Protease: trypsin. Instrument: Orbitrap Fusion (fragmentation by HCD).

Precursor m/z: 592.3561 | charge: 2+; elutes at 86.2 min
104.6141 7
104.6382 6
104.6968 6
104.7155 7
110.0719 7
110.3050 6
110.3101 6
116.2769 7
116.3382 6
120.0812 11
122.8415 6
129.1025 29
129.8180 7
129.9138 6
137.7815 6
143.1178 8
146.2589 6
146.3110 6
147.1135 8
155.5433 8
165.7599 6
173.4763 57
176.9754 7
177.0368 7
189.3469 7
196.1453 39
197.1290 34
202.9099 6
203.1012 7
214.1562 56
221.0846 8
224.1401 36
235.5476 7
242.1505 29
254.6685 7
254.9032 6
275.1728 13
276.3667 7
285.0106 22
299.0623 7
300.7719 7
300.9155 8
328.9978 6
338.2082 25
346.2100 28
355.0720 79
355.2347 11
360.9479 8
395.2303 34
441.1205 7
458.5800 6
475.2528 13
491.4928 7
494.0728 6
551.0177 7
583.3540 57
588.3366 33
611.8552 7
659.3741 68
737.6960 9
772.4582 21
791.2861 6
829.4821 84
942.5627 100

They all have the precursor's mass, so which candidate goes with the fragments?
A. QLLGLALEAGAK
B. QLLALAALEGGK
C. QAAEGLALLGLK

Select A (QLLGLALEAGAK). Matched fragment ions of the b and y series: 11 for A, 5 for B and 1 for C.

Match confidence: 0.99
Assigned peaks: y1-H2O 129.10 | y1 147.11 | a2 214.16 | b2-H2O 224.14 | b2 242.15 | y3 275.17 | b3-NH3 338.21 | y4 346.21 | b3 355.23 | b4-NH3 395.23 | y5 475.25 | precursor-H2O²⁺ 583.35 | y6 588.34 | y7 659.37 | y8 772.46 | y9 829.48 | y10 942.56